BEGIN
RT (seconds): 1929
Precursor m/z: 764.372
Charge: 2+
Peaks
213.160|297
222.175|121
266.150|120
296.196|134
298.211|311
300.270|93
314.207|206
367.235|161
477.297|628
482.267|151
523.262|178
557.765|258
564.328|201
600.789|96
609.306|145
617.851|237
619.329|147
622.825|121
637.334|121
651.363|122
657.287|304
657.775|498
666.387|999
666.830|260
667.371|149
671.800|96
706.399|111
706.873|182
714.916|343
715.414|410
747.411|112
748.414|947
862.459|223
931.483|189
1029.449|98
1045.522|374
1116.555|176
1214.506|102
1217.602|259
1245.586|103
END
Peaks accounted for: 222.18 = y2 +AK(+4); 477.30 = y5 +PSA; 564.33 = y6 +S; 651.36 = y7 +S; 748.41 = y8 +P; 862.46 = y9 +N; 1029.45 = y10 +S(ph); 213.16 = b2 +VL; 314.21 = b3 +T; 931.48 = y10-H3PO4; 1045.52 = y11-H3PO4; 523.26 = y11-H3PO4(2+); 1116.56 = y12-H3PO4; 1217.60 = y13-H3PO4; 609.31 = y13-H3PO4(2+); 296.20 = b3-H2O; 367.24 = b4-H2O; 482.27 = b5-NH3
Likeliest peptide: VLTANS(ph)NPSSPSAAK(+4) (99%)
Backbone bonds with an ion: 9 of 14 | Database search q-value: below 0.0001 | Taxon: Homo sapiens | Residues whose order the peaks leave open: V1-L2, A4-N5, P11-A13, A14-K15

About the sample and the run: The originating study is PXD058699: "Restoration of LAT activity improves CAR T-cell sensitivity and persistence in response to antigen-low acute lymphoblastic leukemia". The sample was obtained from Homo sapiens. Conditions of this sample: strain: Jurkat (CD22BBz CAR clone) co-incubated with NALM6; material: cells; time: 15 min co-incubation; extract: phosphopeptides (TiO2 and Fe-NTA enrichment); fraction: high pH fraction 5. The enzyme used for digestion was trypsin. Instrument used: Q Exactive HF-X. Fragmentation used: HCD.